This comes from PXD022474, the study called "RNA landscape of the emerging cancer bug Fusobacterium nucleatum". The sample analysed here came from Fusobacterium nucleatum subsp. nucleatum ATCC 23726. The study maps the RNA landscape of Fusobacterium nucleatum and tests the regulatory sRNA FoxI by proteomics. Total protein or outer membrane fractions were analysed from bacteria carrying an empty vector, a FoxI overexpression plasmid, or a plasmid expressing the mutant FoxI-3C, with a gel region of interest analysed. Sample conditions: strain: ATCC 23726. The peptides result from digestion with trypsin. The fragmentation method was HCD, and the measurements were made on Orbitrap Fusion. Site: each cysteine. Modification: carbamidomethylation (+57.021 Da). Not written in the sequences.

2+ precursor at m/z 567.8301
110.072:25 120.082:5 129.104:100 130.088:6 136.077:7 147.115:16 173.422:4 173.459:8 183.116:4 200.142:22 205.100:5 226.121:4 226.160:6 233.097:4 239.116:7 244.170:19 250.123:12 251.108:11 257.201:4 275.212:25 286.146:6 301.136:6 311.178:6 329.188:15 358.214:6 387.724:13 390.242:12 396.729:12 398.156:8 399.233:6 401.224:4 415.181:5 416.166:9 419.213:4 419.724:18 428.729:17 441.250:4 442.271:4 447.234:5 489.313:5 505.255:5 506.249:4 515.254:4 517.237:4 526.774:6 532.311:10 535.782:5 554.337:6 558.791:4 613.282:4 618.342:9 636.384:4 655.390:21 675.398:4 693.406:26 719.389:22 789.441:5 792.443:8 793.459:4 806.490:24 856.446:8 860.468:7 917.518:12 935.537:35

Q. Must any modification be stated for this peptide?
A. No, none to report.

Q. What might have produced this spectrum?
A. AKELGFVDKK (almost certain)

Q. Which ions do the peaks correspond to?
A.
ion	m/z
immonium F	120.082
y1-H2O	129.104
y1-NH3	130.088
y1	147.115
b2-NH3	183.116
b2	200.142
y2-H2O	257.201
y2	275.212
b3-H2O	311.178
b3	329.188
y3	390.242
b4	442.271
int ELGF	447.234
y4	489.313
y5	636.384
y6-H2O	675.398
y6	693.406
y7	806.490
b8	860.468
y8-H2O	917.518
y8	935.537
Probably mixed in: NYHTLM[Oxidation]NPK/2 at m/z 567.27, with y2 244.170, y3 358.214, b3 415.181, y4 505.255, y5 618.342, y6 719.389, y7 856.446